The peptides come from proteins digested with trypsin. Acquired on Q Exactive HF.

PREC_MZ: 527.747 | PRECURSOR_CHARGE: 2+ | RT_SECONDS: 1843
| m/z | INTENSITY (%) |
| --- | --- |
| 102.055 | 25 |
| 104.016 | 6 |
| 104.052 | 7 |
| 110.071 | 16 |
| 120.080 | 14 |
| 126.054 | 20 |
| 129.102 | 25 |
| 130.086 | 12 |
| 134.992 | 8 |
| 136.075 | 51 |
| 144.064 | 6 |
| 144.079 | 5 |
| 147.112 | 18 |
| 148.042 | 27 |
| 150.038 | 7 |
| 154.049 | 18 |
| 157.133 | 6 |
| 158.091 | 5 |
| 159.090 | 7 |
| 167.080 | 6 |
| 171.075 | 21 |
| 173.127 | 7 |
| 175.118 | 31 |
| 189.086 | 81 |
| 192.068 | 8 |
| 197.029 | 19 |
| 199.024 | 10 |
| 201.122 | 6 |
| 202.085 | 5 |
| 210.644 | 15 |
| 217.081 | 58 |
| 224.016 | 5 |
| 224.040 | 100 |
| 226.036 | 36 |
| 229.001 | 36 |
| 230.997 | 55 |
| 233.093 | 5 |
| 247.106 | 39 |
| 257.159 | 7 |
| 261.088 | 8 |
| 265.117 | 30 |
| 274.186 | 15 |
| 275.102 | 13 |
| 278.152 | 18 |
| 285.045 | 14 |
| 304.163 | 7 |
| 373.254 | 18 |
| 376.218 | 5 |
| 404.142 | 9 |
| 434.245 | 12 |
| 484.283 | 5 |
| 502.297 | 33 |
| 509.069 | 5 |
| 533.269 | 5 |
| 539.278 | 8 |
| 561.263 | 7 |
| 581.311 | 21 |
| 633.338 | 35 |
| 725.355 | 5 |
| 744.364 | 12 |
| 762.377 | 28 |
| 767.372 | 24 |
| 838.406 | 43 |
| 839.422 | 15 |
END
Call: SEAGEFGVMK
Confidence: good
Modifications: none; Calculated monoisotopic mass: 1053.4801 Da; Intensity explained: 30%; Order taken from the database: S1-E2, G4-E5, G7-V8
Peak identities:
immonium E 102.055
immonium M 104.052
immonium F 120.080
y1-H2O 129.102
y1-NH3 130.086
y1 147.112
a2 189.086
b2 217.081
y2 278.152
int(FGV) 304.163
y4 434.245
y5 581.311
y7 767.372
y8 838.406
Looks chimeric with: EYEMEVVR/2 at m/z 527.75, with y1 175.118, y2 274.186, y3 373.254, y4 502.297, y5 633.338, y6 762.377